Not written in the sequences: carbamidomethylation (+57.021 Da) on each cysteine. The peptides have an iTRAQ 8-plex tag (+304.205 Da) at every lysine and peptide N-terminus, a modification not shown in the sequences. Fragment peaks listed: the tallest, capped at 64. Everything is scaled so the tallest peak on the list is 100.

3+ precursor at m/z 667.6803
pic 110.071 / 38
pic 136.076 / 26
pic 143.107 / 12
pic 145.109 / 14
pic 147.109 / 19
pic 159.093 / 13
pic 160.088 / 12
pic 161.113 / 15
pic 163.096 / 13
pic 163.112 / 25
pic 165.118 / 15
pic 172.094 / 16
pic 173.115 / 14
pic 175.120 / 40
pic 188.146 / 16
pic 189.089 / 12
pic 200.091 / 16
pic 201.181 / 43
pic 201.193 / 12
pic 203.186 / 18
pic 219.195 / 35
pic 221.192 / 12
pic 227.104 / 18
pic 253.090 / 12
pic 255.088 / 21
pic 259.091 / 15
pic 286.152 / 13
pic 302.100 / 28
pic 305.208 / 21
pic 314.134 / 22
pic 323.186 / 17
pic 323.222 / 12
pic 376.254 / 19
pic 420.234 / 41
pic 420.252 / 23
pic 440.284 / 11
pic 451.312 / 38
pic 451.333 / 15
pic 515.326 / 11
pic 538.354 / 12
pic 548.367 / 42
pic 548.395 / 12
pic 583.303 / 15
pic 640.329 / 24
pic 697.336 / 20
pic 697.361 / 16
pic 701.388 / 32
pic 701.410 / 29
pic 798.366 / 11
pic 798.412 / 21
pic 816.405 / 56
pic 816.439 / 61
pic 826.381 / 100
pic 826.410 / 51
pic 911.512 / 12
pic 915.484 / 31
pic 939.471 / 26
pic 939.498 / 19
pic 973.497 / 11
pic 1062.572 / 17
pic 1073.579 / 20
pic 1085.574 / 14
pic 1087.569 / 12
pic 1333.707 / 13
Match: DYGGELFVN[Deamidated]GEIVQR
Reliability: high
Not ruled out: none found
Modified residues: deamidation on N9 | Molecular formula: C82[13C]7H137N22[15N]O29 | Mass error: +1.6 ppm | Share of listed intensity explained: 34% | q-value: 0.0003 | Source protein: Multiple organellar RNA editing factor 2 (Ahy_B09g097901, A0A444XQ41) | Position in protein: 185-199 | Observed mass: 2000.019 Da | Order not shown by the fragments: G10-E11, I12-Q14
Assigned peaks: 175.120 = y1, 515.326 = y4, 701.388 = y6, 816.405 = y7, 915.484 = y8, 1062.572 = y9, 420.234 = b1, 583.303 = b2, 640.329 = b3, 697.336 = b4, 826.381 = b5, 939.471 = b6, 286.152 = y2-NH3, 798.412 = y7-H2O, 136.076 = imm. Y, 305.208 = cleaved tag

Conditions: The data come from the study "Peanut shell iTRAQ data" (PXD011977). Source species: Arachis hypogaea. Conditions of this sample: run type: fraction series; material: shell; extract: high-pH reversed-phase peptide fraction; itraq channels: mixed treatment conditions. Enzymatic digestion was performed using trypsin. MS instrument: TripleTOF 5600.